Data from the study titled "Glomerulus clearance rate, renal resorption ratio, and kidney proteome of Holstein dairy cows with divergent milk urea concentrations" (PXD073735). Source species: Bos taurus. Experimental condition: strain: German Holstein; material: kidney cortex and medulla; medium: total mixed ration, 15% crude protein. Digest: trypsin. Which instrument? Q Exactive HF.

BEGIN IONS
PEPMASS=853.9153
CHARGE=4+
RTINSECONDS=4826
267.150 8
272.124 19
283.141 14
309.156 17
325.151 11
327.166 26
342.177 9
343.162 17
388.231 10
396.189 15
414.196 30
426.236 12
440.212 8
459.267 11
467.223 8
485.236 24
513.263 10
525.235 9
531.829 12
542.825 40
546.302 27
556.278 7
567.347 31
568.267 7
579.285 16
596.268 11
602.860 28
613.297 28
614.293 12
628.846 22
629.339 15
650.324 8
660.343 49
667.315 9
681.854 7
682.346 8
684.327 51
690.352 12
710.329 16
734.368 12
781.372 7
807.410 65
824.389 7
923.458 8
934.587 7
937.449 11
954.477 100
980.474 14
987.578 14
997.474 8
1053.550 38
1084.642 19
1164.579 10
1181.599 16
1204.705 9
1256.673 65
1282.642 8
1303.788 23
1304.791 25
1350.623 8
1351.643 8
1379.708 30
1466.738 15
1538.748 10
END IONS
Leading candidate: AEAAAAQAPAAGPGQMSFTFASPTQVFFNSANVR
Chance of being right: 99%
Calculated monoisotopic mass: 3411.6306 Da; Mass error: +0.4 ppm; Backbone bonds with an ion: 20 of 33; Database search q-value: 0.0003; Specificity: one end was not made by the enzyme; Order not shown by the fragments: A1-A3, P13-A21, N32-R34
Annotated peaks:
  388.23 y3
  459.27 y4
  546.30 y5
  660.34 y6
  807.41 y7
  954.48 y8
  1053.55 y9
  1181.60 y10
  1282.64 y11
  1379.71 y12
  690.35 y12++
  1466.74 y13
  272.12 b3
  343.16 b4
  414.20 b5
  485.24 b6
  613.30 b7
  684.33 b8
  781.37 b9
  923.46 b11
  980.47 b12
  937.45 y8-NH3
  1164.58 y10-NH3
  681.85 y12-NH3++
  325.15 b4-H2O
  396.19 b5-H2O
  467.22 b6-H2O
  596.27 b7-NH3
  667.32 b8-NH3
  283.14 int PGQ
  309.16 int PTQ-H2O
  327.17 int PTQ
  342.18 int AAAQ
  426.24 int PTQV